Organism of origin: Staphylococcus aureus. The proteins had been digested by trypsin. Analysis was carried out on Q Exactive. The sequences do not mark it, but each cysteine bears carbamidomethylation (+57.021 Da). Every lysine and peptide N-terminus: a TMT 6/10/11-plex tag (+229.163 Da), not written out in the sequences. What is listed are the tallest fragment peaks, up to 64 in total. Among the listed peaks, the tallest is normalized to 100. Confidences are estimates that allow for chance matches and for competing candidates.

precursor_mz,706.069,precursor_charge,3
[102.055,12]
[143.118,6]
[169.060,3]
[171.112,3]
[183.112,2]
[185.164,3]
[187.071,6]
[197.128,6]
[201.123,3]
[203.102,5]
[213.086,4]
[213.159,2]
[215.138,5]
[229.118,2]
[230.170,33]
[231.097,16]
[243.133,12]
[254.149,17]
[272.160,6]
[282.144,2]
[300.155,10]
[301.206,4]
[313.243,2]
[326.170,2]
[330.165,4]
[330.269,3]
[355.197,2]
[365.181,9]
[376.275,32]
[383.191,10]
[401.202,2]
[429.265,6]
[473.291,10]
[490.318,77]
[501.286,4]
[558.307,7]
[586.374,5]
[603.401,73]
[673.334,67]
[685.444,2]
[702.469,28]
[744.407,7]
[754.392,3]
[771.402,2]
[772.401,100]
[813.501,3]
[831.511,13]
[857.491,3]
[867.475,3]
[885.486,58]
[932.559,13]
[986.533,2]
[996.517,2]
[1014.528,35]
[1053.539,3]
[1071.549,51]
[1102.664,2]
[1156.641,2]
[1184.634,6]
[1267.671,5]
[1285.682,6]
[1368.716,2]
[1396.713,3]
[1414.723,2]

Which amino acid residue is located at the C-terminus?
Lysine (K).

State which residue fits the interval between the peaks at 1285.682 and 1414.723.
Observed difference: 129.041. Matching residue: glutamate (E). Residue mass: 129.043.

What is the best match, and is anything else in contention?
AQEDVLEGLTEVLNK
Match probability: 99%

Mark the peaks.
m/z 772.40: b5
m/z 490.32: y2
m/z 603.40: y3
m/z 673.33: b4
m/z 885.49: b6
m/z 1071.55: b8
m/z 1014.53: b7
m/z 230.17: cleaved tag
m/z 376.28: y1
m/z 702.47: y4
m/z 254.15: internal GLT-H2O
m/z 231.10: internal TE
m/z 831.51: y5
m/z 932.56: y6
m/z 243.13: internal LE
m/z 102.06: Imm-E
m/z 473.29: y2-NH3
m/z 300.16: internal LEG
m/z 744.41: a5
m/z 558.31: b3
m/z 272.16: internal GLT
m/z 143.12: internal GL-CO
m/z 1184.63: b9
m/z 429.27: b2
m/z 1285.68: b10
m/z 197.13: internal LT-H2O
m/z 187.07: internal EG
m/z 215.14: internal LT
m/z 203.10: internal TE-CO
m/z 586.37: y3-NH3
m/z 1267.67: b10-H2O
m/z 330.17: internal TEV
m/z 213.09: internal TE-H2O
m/z 301.21: b1
m/z 185.16: internal VL-CO
m/z 1053.54: b8-H2O
m/z 857.49: a6
m/z 867.48: b6-H2O
m/z 813.50: y5-H2O
m/z 1396.71: b11-H2O
m/z 201.12: internal EV-CO
m/z 169.06: internal EG-H2O
m/z 754.39: b5-H2O
m/z 171.11: internal GL
m/z 986.53: a7
m/z 1156.64: a9
m/z 1102.66: y8
m/z 401.20: internal EGLT
m/z 685.44: y4-NH3
m/z 229.12: internal EV
m/z 996.52: b7-H2O
m/z 213.16: internal VL
m/z 282.14: internal LEG-H2O
m/z 1414.72: b11

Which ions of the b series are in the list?
b1, b2, b3, b4, b5, b6, b7, b8, b9, b10 and b11.

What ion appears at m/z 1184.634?
The ion b9 gives the peak at m/z 1184.634; it corresponds to the first 9 residues (AQEDVLEGL), charge 1+.